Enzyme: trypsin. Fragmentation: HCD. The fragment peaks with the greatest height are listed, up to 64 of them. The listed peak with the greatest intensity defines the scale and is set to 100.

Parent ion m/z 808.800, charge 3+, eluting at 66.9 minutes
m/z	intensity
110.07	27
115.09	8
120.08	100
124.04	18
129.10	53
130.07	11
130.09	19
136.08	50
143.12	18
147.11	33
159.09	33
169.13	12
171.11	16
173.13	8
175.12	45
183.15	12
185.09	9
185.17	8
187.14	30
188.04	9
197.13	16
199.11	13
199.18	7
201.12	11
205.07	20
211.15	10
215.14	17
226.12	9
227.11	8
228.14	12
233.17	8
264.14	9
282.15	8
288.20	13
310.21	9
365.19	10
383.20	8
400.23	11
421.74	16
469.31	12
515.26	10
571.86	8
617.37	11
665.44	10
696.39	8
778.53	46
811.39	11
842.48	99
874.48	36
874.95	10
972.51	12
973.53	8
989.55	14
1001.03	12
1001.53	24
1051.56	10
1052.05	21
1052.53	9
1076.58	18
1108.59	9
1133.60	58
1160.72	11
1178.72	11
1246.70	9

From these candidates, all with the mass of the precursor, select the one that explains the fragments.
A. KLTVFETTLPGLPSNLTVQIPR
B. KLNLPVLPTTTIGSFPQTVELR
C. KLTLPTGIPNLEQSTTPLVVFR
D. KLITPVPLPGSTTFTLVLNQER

Result: B, KLNLPVLPTTTIGSFPQTVELR. Count of matched b and y ions: 2 for A, 12 for B, 1 for C and 1 for D.

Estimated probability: 99%
Fragment matches: 175.12 (y1); 288.20 (y2); 617.37 (y5); 842.48 (y7); 421.74 (y7 2+); 989.55 (y8); 1076.58 (y9); 1133.60 (y10); 469.31 (b4); 665.44 (b6); 778.53 (b7); 1178.72 (b11); 972.51 (y8-NH3); 1160.72 (b11-H2O); 310.21 (int(LPV)); 120.08 (immonium F)